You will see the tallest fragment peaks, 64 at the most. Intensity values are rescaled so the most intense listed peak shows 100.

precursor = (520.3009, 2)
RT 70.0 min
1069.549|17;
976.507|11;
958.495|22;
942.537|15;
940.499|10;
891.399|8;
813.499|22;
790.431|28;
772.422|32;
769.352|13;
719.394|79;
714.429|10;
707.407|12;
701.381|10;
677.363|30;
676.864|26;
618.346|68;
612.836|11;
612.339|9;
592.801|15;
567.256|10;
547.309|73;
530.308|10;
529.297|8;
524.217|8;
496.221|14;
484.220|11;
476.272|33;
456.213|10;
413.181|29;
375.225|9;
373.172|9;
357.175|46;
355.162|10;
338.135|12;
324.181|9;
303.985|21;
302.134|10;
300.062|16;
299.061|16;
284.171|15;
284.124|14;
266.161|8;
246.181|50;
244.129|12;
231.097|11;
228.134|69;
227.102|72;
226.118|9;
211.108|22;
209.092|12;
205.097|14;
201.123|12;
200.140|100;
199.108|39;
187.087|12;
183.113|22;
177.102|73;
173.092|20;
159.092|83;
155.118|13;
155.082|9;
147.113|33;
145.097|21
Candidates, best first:
#1 PEVALHFVK 99%
PTMs: none | Chemical formula: C50H78N12O12 | Calculated mass: 1038.5862 Da | Backbone bonds with an ion: 7 of 8 | Protein: Coatomer subunit alpha (COPA, Q27954)
Fragment assignments:
147.113	y1
199.108	a2
209.092	b2-H2O
227.102	b2
246.181	y2
324.181	b6++
530.308	y4
714.429	y6
813.499	y7
942.537	y8

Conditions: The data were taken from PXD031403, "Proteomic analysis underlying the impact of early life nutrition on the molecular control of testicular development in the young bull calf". Material from Bos taurus was analysed. The sample: material: testes parenchyma. Protein digestion was performed with trypsin. Instrument = Q Exactive; fragmentation = HCD.